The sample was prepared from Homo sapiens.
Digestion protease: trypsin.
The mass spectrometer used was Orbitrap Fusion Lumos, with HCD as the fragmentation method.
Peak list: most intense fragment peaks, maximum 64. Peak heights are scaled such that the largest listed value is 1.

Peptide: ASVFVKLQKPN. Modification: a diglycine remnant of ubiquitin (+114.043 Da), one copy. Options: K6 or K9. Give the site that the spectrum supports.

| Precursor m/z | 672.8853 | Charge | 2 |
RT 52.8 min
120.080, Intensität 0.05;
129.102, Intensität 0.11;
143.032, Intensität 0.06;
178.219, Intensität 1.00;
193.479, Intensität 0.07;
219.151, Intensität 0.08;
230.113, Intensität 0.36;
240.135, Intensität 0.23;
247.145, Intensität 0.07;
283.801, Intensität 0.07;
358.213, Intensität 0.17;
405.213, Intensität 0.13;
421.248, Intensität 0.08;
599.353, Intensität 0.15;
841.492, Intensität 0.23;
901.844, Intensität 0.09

The modification is on K6: ASVFVK[GG]LQKPN. K6 accounts for y3 at 358.213 and y5 at 599.353, which K9 cannot do.

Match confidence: 99%
Annotated peaks:
120.080 → imm. F
219.151 → int VF-CO
230.113 → y2
240.135 → b3-H2O
247.145 → int VF
358.213 → y3
405.213 → b4
421.248 → y6^2
599.353 → y5
841.492 → y6